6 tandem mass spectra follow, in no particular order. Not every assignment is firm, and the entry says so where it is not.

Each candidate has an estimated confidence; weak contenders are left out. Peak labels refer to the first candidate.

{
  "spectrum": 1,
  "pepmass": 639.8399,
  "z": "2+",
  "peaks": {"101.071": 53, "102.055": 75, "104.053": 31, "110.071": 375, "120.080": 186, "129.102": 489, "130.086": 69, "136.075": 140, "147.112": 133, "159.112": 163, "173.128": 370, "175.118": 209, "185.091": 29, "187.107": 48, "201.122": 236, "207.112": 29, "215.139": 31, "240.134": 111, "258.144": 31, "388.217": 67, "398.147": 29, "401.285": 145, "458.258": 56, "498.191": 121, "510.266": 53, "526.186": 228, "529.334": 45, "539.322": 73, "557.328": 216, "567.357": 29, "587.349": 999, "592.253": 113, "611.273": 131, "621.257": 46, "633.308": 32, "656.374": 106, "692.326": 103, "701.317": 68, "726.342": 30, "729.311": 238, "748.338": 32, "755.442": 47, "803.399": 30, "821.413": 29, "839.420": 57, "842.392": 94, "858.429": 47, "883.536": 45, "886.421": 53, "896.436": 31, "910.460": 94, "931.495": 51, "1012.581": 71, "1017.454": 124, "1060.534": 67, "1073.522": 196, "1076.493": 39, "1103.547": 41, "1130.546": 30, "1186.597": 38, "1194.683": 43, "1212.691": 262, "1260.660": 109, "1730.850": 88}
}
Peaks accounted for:
y1 +R	175.118
y3 +LI	401.285
y7	821.413
b2 +IS	201.122
b4 +EK	458.258
y7-H2O	803.399
y8-H2O	931.495
y9-H2O	1060.534
a2	173.128
imm. E	102.055
imm. M	104.053
Candidate: ISEKASDM[+15.9949]LIR, doubtful
Measured neutral mass: 1277.665 Da

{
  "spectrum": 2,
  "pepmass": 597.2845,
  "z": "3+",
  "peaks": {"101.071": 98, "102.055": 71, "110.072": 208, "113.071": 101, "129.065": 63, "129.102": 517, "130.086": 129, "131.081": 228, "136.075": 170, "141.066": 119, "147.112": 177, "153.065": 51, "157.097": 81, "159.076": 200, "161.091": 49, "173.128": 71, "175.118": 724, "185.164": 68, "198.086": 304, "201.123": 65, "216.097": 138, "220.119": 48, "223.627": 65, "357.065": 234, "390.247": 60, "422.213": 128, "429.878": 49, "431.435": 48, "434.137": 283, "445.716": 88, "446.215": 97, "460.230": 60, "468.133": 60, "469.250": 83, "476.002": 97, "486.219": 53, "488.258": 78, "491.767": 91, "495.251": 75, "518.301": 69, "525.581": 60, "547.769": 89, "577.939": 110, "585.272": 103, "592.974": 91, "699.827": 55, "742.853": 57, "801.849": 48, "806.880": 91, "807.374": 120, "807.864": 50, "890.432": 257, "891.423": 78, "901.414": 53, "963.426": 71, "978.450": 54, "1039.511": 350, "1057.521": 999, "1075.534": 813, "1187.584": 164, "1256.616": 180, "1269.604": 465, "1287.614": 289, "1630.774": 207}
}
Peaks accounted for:
y1 +R	175.118
y3^2 +RD	223.627
y8	1075.534
y10 +PD	1287.614
y14	1630.774
y15^3 +T	577.939
b2 +GT	159.076
b3 +G	216.097
b15^2	807.864
y8-H2O	1057.521
y10-H2O	1269.604
y11-NH3^2	699.827
y12-H2O^2	742.853
y14-H2O^2	806.880
y14-NH3^2	807.374
b2-H2O	141.066
b3-H2O	198.086
a2	131.081
int GA	129.065
imm. Q	101.071
Candidate: GTGASQPDPNRFDRDR selected as M+1, tentative
Measured neutral mass: 1788.832 Da (M+1 peak)

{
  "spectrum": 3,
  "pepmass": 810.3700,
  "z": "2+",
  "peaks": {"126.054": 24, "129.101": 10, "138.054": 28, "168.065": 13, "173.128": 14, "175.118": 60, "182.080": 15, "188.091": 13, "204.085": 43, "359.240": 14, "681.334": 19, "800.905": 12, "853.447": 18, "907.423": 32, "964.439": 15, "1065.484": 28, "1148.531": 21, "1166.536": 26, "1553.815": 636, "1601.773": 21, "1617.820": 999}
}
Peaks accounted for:
y1 +Y	182.080
b7	681.334
b9 +PE	907.423
b10 +G	964.439
b11 +T	1065.484
b12 +T	1166.536
b12-H2O	1148.531
Candidate: RPGGEPSPEGTTGQSY, fairly confident
PTMs: none
Chemical formula: C67H102N20O27
Matched intensity: 8%
Cleavages seen: 6 of 15
Source protein: Fibronectin (FN1, P02751)
Residues: 2426-2441
Measured neutral mass: 1618.725 Da
Termini: one end was not made by the enzyme

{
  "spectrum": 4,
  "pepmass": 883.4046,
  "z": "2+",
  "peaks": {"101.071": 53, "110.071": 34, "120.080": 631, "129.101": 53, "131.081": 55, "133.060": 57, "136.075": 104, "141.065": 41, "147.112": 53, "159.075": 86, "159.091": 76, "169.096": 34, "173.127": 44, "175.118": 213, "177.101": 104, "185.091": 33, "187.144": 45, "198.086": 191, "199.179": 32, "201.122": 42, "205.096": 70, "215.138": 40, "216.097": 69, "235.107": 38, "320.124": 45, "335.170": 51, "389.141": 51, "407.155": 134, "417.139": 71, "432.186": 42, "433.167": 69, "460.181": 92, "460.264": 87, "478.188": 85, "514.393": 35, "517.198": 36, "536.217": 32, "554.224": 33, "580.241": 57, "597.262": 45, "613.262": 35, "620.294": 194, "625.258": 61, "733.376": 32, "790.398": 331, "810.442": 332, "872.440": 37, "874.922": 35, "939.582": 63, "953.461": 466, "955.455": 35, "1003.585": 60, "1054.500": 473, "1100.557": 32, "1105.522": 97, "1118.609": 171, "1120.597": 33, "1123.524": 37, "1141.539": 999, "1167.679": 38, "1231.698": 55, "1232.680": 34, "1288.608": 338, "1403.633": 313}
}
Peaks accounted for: nothing assigned
Candidate: no peptide assigned
Measured neutral mass: 1764.795 Da

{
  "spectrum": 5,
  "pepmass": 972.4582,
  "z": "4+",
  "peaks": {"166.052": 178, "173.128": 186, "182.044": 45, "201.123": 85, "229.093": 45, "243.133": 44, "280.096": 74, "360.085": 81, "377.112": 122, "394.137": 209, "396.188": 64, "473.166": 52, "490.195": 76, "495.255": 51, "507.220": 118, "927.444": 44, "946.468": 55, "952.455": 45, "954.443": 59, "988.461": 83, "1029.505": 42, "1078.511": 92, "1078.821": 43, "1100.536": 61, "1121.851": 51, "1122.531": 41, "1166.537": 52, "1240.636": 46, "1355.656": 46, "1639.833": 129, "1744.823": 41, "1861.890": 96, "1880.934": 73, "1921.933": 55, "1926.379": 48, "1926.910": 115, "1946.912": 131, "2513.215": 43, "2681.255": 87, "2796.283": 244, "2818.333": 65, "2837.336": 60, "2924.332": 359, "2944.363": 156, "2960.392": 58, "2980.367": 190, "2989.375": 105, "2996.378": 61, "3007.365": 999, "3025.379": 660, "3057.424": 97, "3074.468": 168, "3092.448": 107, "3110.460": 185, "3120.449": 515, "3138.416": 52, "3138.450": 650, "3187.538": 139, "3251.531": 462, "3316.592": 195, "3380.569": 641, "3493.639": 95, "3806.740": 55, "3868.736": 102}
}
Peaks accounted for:
y1 +M[+15.9949]	166.052
y2 +N	280.096
y3 +N	394.137
y4 +L	507.220
b2 +SI	201.123
b9	1029.505
b10 +A	1100.536
b17	1921.933
b23	2681.255
b24 +D	2796.283
b25 +Q	2924.332
b26 +T	3025.379
b27 +L	3138.450
b28 +L	3251.531
b29 +E	3380.569
b30 +L	3493.639
y3-NH3	377.112
y4-NH3	490.195
b17-H2O^2	952.455
b26-H2O	3007.365
b27-H2O	3120.449
a2	173.128
a27	3110.460
int NN	229.093
int LE	243.133
Candidate: SIDDLEEKVAHAKEENLSMHQM[+31.9898]LDQTLLELNNM[+15.9949], doubtful; else SIDDLEEKVAHAKEENLSM[+31.9898]HQMLDQTLLELNNM[+15.9949], doubtful
Same sequence; the site is what is uncertain.
Measured neutral mass: 3885.804 Da

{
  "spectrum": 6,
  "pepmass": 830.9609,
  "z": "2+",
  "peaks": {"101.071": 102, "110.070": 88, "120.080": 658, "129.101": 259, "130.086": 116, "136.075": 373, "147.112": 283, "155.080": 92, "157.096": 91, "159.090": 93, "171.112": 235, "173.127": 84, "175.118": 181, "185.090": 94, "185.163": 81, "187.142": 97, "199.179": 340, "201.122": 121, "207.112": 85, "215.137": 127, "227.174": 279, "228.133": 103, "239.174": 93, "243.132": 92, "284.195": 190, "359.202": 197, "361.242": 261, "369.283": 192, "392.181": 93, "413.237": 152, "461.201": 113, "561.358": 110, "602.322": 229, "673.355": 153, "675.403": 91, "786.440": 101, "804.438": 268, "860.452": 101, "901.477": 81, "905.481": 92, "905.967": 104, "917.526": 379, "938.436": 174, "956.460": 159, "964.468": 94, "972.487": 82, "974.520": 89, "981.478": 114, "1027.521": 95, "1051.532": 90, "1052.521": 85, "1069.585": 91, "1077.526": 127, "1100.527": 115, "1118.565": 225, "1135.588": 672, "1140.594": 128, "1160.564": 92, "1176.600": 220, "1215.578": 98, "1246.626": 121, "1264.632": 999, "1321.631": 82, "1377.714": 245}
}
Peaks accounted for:
y1 +K	147.112
y3 +TL	361.242
y5 +TV	561.358
y6 +N	675.403
y7 +E	804.438
y8 +L	917.526
y9 +W[+31.9898]	1135.588
y10 +E	1264.632
y11 +I	1377.714
b2 +LG	171.112
b3 +L	284.195
y1-H2O	129.101
y1-NH3	130.086
y9-NH3	1118.565
y10-H2O	1246.626
int GLIE	413.237
int IEW[+31.9898]	461.201
imm. W	159.090
Candidate: LGLIEW[+31.9898]LENTVTLK, fairly confident
PTMs: dioxidation on W6
Chemical formula: C76H125N17O24
Matched intensity: 43%
Cleavages seen: 10 of 13
Source protein: DNA-dependent protein kinase catalytic subunit (PRKDC, P78527)
Residues: 3800-3813
Measured neutral mass: 1659.907 Da

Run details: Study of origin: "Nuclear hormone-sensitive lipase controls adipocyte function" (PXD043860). Source organism: Homo sapiens. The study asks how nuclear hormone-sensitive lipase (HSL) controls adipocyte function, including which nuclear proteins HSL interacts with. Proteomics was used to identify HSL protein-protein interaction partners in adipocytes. Digestion: trypsin. The measurements were made on Q Exactive. The software merged each recognised isotope cluster into one peak at charge 1.